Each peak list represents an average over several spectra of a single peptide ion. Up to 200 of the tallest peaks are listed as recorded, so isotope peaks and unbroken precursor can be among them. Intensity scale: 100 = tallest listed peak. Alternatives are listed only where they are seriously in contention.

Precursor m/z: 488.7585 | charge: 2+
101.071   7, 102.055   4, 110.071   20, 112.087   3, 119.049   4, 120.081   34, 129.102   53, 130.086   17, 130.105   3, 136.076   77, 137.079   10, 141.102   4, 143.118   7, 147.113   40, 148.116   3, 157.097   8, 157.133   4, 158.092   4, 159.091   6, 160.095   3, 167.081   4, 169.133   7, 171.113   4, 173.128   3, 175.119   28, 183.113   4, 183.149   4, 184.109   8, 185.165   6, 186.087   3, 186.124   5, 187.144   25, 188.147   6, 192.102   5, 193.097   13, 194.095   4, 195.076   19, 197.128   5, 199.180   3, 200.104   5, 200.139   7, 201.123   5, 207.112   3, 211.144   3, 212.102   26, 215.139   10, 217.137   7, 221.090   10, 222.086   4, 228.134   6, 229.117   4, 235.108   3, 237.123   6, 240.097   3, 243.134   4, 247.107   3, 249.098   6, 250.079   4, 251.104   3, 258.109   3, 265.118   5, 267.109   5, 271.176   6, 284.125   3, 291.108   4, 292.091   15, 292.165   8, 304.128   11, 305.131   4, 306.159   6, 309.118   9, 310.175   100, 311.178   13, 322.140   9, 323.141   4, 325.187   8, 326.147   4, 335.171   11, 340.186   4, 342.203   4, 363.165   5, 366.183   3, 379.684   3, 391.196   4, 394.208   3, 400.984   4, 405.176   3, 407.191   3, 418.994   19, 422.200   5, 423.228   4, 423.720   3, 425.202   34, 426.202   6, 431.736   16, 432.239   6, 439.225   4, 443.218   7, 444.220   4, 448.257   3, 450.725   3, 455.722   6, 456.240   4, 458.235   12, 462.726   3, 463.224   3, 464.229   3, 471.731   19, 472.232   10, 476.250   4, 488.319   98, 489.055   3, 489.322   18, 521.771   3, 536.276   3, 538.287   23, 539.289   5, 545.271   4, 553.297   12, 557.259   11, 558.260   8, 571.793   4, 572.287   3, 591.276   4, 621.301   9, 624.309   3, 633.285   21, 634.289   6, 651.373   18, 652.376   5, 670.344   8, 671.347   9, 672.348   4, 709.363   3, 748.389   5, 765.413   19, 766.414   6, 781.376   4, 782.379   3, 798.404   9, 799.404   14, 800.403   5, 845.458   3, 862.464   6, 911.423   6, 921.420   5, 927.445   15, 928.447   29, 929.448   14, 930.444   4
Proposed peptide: NPNLLDYK (very high)
Modifications: none
Share of listed intensity explained: 40%
Bond coverage: 7 of 7
Organism: Escherichia coli
Residues the ladder does not order: none
Peak assignments: 129.102: y1-H2O, 130.086: y1-NH3, 130.105: y1-H2O iso1, 136.076: immonium Y, 137.079: immonium Y iso1, 147.113: y1, 148.116: y1 iso1, 184.109: a2, 195.076: b2-NH3, 212.102: b2, 292.165: y2-H2O, 309.118: b3-NH3, 310.175: y2, 311.178: y2 iso1, 325.187: internal-PNL, 326.147: b3, 342.203: internal-LLD, 407.191: y3-H2O, 422.200: b4-NH3, 425.202: y3, 426.202: y3 iso1, 431.736: y7^2+, 432.239: y7^2+ iso1, 439.225: b4, 456.240: internal-NLLD, 538.287: y4, 539.289: y4 iso1, 553.297: internal-PNLLD, 651.373: y5, 652.376: y5 iso1, 748.389: y6-NH3, 765.413: y6, 766.414: y6 iso1, 862.464: y7

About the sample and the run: Organism: Escherichia coli. The data were collected using HCD fragmentation.